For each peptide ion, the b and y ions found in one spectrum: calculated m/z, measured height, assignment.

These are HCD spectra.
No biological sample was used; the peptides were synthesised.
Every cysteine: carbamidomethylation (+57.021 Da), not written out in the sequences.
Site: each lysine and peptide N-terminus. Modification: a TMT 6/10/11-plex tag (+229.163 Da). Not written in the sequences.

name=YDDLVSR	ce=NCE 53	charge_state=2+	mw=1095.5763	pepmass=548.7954
m/z,Abundance [%],assignment
175.119,63,y1
262.151,15,y2
361.219,6,y3
393.234,11,b1
474.303,25,y4
508.260,31,b2
589.330,9,y5
623.287,100,b3
704.357,1,y6
736.371,4,b4

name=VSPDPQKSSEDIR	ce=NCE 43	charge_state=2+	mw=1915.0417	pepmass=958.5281
m/z,Abundance [%],assignment
175.119,30,y1
288.203,100,y2
329.239,31,b1
403.230,4,y3
416.271,18,b2
619.305,1,y5
628.350,28,b4
644.857,6,y9²⁺
706.337,3,y6
1288.706,12,y9

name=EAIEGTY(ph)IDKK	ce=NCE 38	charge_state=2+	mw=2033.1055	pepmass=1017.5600
m/z,Abundance [%],assignment
359.213,71,b1
376.276,33,y1
430.250,91,b2
543.334,57,b3
602.841,3,y5²⁺
672.377,51,b4
681.875,9,y7²⁺
729.398,13,b5
733.534,100,y2
802.939,4,y9²⁺
829.926,3,b10²⁺
830.446,14,b6
838.457,6,y10²⁺
848.561,16,y3
961.645,11,y4
1073.475,6,b7
1186.559,4,b8
1204.674,4,y5
1301.586,18,b9
1305.722,2,y6
1362.743,13,y7
1491.786,3,y8
1604.870,3,y9
1658.844,3,b10
1675.907,3,y10

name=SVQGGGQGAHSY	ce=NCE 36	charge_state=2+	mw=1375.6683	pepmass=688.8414
m/z,Abundance [%],assignment
182.081,2,y1
269.113,3,y2
317.202,12,b1
406.172,22,y3
416.271,13,b2
477.209,2,y4
534.231,3,y5
544.329,26,b3
554.788,21,b10²⁺
598.305,14,b11²⁺
601.351,12,b4
658.372,15,b5
715.394,18,b6
719.311,1,y7
776.332,1,y8
833.354,3,y9
843.452,27,b7
900.474,70,b8
971.511,100,b9
1060.481,1,y11